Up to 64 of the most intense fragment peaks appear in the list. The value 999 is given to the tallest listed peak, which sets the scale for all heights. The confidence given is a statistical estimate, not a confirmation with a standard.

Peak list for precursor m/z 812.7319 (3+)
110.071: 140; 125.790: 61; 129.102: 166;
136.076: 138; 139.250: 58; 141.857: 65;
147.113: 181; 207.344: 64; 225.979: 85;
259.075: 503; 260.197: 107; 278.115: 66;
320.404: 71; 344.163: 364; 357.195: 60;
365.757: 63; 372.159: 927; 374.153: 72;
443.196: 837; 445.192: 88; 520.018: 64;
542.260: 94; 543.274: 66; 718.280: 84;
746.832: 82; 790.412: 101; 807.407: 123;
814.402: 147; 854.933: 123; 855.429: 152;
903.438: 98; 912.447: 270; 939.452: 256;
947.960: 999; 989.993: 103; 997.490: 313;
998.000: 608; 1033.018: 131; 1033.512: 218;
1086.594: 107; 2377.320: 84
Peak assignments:
147.11  y1
260.20  y2
1086.59  y9
790.41  y13^2
854.93  y14^2
912.45  y15^2
947.96  y16^2
997.49  y17^2
1033.02  y18^2
259.08  b2
372.16  b3
443.20  b4
542.26  b5
129.10  y1-H2O
903.44  y15-H2O^2
939.45  y16-NH3^2
344.16  a3
110.07  H immonium
855.43  y14^2 iso1
998.00  y17^2 iso1
1033.51  y18^2 iso1
Ranked matches:
1. (pyro)-QM(ox)IAVADENQNHNLELDEILK: 0.99
Error: +4.1 ppm; Backbone bonds with an ion: 10 of 20

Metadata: The sample originates from Scophthalmus maximus. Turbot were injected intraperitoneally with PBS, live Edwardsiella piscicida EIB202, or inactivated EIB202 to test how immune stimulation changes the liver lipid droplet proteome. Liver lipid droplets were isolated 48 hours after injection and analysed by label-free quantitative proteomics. Enzyme used for proteolysis: trypsin. The instrument in this experiment was Q Exactive HF; ions were fragmented by HCD.